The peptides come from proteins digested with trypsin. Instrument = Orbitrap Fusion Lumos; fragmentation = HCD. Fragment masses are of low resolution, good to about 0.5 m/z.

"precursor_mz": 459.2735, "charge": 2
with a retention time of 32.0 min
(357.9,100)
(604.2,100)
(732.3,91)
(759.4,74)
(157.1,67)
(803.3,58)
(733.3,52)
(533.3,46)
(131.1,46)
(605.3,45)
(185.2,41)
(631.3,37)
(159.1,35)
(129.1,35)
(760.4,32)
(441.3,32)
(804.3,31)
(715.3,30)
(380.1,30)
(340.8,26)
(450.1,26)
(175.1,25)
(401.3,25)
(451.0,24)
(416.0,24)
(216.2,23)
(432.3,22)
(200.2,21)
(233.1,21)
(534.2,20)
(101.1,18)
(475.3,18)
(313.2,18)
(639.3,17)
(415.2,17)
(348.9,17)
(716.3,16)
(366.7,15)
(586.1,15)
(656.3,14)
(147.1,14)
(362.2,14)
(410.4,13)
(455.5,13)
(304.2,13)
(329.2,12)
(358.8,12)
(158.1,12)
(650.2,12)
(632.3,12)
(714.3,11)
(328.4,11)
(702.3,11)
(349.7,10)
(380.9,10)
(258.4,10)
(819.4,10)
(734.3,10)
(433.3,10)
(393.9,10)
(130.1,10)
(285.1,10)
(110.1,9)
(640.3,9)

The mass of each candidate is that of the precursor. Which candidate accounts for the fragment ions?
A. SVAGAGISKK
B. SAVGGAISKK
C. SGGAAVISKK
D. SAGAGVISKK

Pick D, SAGAGVISKK.

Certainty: very strong
Labelled peaks: {"y8": 759.4, "a2": 131.1, "y6": 631.3, "b2": 159.1, "y1-H2O": 129.1, "y8 13C": 760.4, "y8²⁺": 380.1, "parent-H2O²⁺": 450.1, "y9²⁺": 416.0, "b3": 216.2, "y4": 475.3, "y1": 147.1, "y3": 362.2, "y6 13C": 632.3, "y7": 702.3}